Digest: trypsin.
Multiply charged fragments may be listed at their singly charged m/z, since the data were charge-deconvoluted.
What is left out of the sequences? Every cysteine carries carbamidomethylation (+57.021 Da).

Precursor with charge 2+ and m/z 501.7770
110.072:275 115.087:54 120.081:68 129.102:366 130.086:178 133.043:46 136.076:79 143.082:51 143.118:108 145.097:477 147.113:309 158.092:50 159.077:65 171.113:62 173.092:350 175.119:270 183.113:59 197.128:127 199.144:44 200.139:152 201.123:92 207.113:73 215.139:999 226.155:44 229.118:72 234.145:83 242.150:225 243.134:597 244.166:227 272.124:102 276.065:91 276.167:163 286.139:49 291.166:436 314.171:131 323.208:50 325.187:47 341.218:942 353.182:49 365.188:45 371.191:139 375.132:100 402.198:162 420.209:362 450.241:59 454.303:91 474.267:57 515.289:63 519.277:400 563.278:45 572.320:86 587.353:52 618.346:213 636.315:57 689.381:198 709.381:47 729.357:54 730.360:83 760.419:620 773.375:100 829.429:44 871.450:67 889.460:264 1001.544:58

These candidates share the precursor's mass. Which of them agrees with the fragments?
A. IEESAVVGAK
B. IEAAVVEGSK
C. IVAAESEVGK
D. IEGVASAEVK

Final answer: B, IEAAVVEGSK. Matched b and y ions per candidate: 4 for A, 11 for B, 3 for C and 4 for D.

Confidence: secure
Assigned peaks: 115.087 is internal AA-CO; 129.102 is y1-H2O; 130.086 is y1-NH3; 143.082 is internal AA; 143.118 is internal AV-CO; 147.113 is y1; 171.113 is internal AV; 199.144 is internal VV; 201.123 is internal VE-CO; 215.139 is a2; 229.118 is internal VE; 234.145 is y2; 242.150 is internal AAV; 243.134 is b2; 272.124 is internal EAA; 286.139 is internal VEG; 291.166 is y3; 314.171 is b3; 341.218 is internal AAVV; 371.191 is internal EAAV; 402.198 is y4-H2O; 420.209 is y4; 519.277 is y5; 618.346 is y6; 689.381 is y7; 760.419 is y8; 871.450 is y9-H2O; 889.460 is y9